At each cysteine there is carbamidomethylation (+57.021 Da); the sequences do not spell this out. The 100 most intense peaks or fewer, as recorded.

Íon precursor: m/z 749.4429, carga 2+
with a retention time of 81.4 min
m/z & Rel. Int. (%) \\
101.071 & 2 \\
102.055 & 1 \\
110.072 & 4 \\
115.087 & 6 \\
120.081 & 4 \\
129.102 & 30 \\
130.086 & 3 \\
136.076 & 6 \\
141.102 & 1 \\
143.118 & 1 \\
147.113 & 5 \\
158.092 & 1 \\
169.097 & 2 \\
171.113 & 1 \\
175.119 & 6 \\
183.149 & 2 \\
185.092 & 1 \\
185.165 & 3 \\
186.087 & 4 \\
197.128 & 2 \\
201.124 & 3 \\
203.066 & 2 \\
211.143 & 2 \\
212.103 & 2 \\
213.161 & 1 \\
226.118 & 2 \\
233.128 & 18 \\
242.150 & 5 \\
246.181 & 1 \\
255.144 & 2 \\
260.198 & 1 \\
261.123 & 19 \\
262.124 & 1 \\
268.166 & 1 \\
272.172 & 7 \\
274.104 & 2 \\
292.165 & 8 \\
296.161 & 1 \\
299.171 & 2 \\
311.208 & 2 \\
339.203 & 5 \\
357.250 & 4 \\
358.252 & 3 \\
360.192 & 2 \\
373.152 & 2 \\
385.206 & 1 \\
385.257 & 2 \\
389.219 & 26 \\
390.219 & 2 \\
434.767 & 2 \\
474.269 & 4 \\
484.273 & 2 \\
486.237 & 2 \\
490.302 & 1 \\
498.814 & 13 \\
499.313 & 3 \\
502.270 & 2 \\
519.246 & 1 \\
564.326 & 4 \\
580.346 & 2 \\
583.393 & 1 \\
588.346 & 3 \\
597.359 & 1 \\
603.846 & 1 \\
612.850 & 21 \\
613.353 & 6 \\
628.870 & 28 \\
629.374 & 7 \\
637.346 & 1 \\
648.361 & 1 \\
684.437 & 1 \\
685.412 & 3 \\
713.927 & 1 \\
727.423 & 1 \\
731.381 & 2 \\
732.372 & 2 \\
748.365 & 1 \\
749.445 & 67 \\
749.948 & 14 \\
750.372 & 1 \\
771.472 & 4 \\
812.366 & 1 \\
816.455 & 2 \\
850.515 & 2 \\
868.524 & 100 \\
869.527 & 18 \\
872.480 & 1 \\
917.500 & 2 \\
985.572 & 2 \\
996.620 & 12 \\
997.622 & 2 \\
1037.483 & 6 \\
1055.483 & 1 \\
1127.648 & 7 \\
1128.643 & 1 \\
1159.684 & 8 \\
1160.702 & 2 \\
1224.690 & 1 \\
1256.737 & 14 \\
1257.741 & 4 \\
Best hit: AGLPYKPSTVVIPR
Chance of being right: 0.99
Alternatives: none close
PTMs: none
Monoisotopic mass: 1496.8715 Da
Precursor mass error: -0.2 ppm
Bonds covered: 12 of 13
Residues whose order the peaks leave open: none
Matched peaks:
- 868.524: y8
- 749.445: parent++
- 628.870: y11++
- 389.219: int PYK
- 261.123: int PY
- 869.527: y8 13C
- 233.128: int PY-CO
- 1256.737: y11
- 749.948: parent++ 13C
- 498.814: y9++
- 996.620: y9
- 292.165: int YK
- 1159.684: y10
- 629.374: y11++ 13C
- 272.172: y2
- 175.119: y1
- 136.076: imm. Y
- 242.150: b3
- 339.203: b4
- 1257.741: y11 13C
- 474.269: a5
- 771.472: y7
- 685.412: y12++
- 201.124: int TV
- 499.313: y9++ 13C
- 185.165: int VI-CO
- 183.149: int LP-CO
- 255.144: y2-NH3
- 311.208: a4
- 385.257: y3
- 997.622: y9 13C
- 390.219: int PYK 13C
- 211.143: int LP
- 484.273: int PSTVV
- 850.515: y8-H2O
- 502.270: b5
- 101.071: a2
- 434.767: y8++
- 580.346: y10++
- 583.393: y5
- 268.166: int GLP
- 490.302: y9-NH3++
- 713.927: y13++
- 143.118: int GL-CO
- 597.359: int PSTVVI
- 171.113: int GL
- 262.124: int PY 13C
- 385.206: int PSTV
- 684.437: y6
- 185.092: int PS
- 158.092: y1-NH3
- 213.161: int VI

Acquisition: Species of origin: Mus musculus. Sample details: genotype: wild type; material: intestine; extract: integral membrane fraction (carbonate-extracted); time: adult. The peptides come from proteins digested with trypsin.